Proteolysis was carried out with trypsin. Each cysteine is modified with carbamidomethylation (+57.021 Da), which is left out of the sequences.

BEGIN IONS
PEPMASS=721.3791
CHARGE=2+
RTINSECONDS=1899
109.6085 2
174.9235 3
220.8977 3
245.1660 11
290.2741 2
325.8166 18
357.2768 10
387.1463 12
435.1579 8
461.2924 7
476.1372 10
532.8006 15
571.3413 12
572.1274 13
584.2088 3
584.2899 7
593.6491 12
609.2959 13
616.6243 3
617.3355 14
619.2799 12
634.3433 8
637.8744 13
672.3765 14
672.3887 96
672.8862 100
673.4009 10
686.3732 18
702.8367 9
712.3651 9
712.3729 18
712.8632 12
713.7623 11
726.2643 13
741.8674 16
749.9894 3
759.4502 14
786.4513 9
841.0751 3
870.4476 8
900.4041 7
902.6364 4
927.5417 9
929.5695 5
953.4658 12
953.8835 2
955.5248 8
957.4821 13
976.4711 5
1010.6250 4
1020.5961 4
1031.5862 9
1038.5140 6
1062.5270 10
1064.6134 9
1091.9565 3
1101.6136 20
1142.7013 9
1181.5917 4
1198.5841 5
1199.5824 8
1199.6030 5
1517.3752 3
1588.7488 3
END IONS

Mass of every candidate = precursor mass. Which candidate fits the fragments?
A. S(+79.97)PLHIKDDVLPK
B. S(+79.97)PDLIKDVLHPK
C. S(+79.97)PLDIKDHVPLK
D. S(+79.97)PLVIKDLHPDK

Candidate A, S(+79.97)PLHIKDDVLPK. The matched b and y ions number 7 for A, 2 for B, 3 for C and 3 for D.

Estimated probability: 0.98
Peak annotations:
672.8862: precursor-H3PO4++ isotope
672.3887: precursor-H3PO4++
686.3732: y6+
712.3729: precursor-H2O++
532.8006: y9++
637.8744: y11++
571.3413: y5+
712.8632: precursor-NH3++
927.5417: y8+
1064.6134: y9+
1198.5841: b10+